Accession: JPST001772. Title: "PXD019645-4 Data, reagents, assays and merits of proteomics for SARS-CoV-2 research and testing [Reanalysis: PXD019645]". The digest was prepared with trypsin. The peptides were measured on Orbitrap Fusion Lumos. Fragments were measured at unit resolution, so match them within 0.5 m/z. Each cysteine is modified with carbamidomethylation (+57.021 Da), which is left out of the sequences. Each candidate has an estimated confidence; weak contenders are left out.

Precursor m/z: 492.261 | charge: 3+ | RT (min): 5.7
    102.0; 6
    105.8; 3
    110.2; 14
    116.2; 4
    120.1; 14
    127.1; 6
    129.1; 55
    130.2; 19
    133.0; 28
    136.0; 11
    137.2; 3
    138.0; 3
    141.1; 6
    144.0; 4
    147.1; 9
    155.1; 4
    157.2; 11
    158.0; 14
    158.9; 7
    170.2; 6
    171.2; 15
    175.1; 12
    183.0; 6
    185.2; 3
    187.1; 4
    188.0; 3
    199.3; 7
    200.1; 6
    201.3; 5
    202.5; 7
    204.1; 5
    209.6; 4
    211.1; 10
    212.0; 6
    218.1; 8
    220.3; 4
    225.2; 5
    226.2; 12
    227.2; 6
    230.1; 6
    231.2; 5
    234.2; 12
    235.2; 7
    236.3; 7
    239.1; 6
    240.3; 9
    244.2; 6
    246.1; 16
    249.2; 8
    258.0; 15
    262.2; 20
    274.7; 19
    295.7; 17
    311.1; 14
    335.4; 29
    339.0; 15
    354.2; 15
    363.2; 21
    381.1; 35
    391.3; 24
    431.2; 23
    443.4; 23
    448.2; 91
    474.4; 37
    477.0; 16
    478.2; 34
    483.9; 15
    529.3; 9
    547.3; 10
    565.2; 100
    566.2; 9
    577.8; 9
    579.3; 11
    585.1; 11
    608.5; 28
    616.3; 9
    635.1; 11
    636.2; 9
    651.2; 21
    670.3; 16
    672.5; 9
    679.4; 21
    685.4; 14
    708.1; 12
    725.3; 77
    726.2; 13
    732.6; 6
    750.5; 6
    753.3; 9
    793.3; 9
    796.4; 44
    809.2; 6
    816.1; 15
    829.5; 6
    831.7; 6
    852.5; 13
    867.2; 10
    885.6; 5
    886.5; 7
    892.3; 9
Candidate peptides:
* VKGPLLAACSSESR, 99%
Monoisotopic mass: 1473.7610 Da
Share of listed intensity explained: 29%
Cleavages seen: 8 of 13
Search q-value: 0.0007
Observed mass: 1473.761 Da
Residues whose order the peaks leave open: V1-L6
Fragment annotation:
m/z 175.1: y1
m/z 244.2: y2-18
m/z 262.2: y2
m/z 363.2: y6^2
m/z 391.3: y3
m/z 478.2: y4
m/z 547.3: y10^2 or y5-18
m/z 565.2: y5
m/z 566.2: y5+i
m/z 608.5: b6
m/z 679.4: b7
m/z 725.3: y6
m/z 726.2: y6+i
m/z 750.5: b8
m/z 796.4: y7